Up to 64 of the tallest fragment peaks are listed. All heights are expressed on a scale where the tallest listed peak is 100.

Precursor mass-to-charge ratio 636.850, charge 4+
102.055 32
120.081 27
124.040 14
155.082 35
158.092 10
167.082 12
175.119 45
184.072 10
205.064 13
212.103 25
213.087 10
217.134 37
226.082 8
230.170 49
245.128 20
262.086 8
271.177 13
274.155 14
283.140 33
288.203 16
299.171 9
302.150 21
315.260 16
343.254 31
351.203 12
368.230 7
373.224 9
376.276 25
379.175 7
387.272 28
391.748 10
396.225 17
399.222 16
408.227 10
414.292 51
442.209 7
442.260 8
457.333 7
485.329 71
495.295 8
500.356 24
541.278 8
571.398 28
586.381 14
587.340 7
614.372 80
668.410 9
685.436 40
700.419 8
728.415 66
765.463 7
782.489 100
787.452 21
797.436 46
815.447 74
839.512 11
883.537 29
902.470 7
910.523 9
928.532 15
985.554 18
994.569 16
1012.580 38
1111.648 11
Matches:
1) (+229.16)-IAAENSIGM(+15.99)GPFVETPNALVIR (99%)
PTMs: a TMT 6/10/11-plex tag on the N-terminus and oxidation on M9 | Theoretical neutral mass: 2543.3620 Da | Share of listed intensity explained: 87% | Cleavages seen: 18 of 21 | Organism: Mus musculus | Neutral mass: 2543.371 Da | Order not fixed by the main ion series: M9-F12
Peak identities: imm E (102.055); imm F (120.081); internal GP (155.082); y1-NH3 (158.092); y1 (175.119); internal GM(+15.99) (205.064); internal PN (212.103); internal PF-CO (217.134); whole tag (230.170); internal PF (245.128); internal GM(+15.99)G (262.086); y2-NH3 (271.177); internal PNA (283.140); y2 (288.203); internal NAL (299.171); internal GPF (302.150); a1 (315.260); b1 (343.254); y3 (387.272); y7 2+ (391.748); internal PNAL (396.225); b2 (414.292); a3 (457.333); b3 (485.329); internal PNALV (495.295); y4 (500.356); y5 (571.398); a4 (586.381); b4 (614.372); y6-NH3 (668.410); y6 (685.436); a5 (700.419); b5 (728.415); y7-NH3 (765.463); y7 (782.489); a6 (787.452); b6-H2O (797.436); b6 (815.447); y8 (883.537); b7-H2O (910.523); b7 (928.532); b8 (985.554); y9-H2O (994.569); y9 (1012.580); y10 (1111.648)

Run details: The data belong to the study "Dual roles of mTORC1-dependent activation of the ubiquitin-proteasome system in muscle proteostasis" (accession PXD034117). This sample is of Mus musculus origin. Proteins were digested with trypsin. Instrument = Q Exactive HF.